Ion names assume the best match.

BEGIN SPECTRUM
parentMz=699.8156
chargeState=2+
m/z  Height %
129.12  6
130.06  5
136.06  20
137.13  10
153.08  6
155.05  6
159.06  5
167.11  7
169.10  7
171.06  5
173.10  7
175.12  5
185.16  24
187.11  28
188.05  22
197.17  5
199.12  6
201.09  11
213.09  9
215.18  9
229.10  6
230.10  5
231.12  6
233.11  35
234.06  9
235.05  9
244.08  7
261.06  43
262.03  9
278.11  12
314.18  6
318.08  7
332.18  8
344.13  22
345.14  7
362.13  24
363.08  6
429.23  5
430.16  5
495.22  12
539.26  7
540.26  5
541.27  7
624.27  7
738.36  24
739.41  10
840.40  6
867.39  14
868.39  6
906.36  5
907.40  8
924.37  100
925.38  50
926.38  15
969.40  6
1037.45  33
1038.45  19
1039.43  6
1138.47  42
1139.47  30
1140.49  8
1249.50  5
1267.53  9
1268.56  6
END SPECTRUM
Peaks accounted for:
136.06 → Y immonium
167.11 → y1-H2O
185.16 → y1
233.11 → a2
244.08 → b2-NH3
261.06 → b2
314.18 → y2-H2O
332.18 → y2
344.13 → b3-H2O
362.13 → b3
363.08 → b3 13C
495.22 → y3
624.27 → y4
738.36 → y5
739.41 → y5 13C
867.39 → y6
868.39 → y6 13C
906.36 → y7-H2O
907.40 → y7-NH3
924.37 → y7
925.38 → y7 13C
1037.45 → y8
1038.45 → y8 13C
1138.47 → y9
1139.47 → y9 13C
1249.50 → y10-H2O
1267.53 → y10
1268.56 → y10 13C
Best candidate: METLGENEYFR[+10.0083]
Confidence: 0.99
Mods: a heavy SILAC label on R11
Calculated mass: 1397.6161 Da
Share of listed intensity explained: 66%
Source protein: E3 ubiquitin-protein ligase CBL (CBL, P22681)
Species: Homo sapiens
Stretches of unproven order: none

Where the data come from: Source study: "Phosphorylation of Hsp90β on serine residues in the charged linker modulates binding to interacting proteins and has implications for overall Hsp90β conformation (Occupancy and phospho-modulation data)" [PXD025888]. Species sampled: Homo sapiens. The measurements were made on Orbitrap Fusion. Fragment masses are of low resolution, good to about 0.5 m/z.